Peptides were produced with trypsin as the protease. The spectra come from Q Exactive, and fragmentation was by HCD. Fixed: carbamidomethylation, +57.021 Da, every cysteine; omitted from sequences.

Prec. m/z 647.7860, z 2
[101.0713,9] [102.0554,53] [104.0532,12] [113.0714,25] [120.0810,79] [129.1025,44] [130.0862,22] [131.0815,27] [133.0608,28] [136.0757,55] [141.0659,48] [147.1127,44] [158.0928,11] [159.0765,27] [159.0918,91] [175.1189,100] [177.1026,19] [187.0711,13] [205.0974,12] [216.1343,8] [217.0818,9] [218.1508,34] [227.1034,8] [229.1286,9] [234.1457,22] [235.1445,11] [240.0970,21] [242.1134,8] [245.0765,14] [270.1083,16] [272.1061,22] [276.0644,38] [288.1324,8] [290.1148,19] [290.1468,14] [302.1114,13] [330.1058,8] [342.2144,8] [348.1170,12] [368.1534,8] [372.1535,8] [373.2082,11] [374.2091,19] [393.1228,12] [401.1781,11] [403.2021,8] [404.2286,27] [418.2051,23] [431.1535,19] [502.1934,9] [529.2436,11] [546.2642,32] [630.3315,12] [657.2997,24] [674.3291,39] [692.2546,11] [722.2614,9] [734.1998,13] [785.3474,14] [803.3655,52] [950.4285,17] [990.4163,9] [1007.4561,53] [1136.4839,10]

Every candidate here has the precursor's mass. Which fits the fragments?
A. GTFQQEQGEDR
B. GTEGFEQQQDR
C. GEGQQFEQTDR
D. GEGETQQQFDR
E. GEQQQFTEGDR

Result: B, GTEGFEQQQDR. Number of matched b and y ions: 4 for A, 9 for B, 4 for C, 3 for D and 3 for E.

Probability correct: 99%
Fragment annotation: y_1+ 175.12, imm(F) 120.08, y_8+ 1007.46, imm(E) 102.06, y_6+ 803.37, b_2-H2O+ 141.07, y_5+ 674.33, y_4+ 546.26, b_2+ 159.08, a_2+ 131.08, y_5-NH3+ 657.30, y_3+ 418.21, int GF-CO 177.10, y_7+ 950.43, b_3-H2O+ 270.11, y_6-H2O+ 785.35, y_2+ 290.15, int EG 187.07, int GF 205.10, y_3-NH3+ 401.18, y_1-NH3+ 158.09, imm(Q) 101.07, int QQD 372.15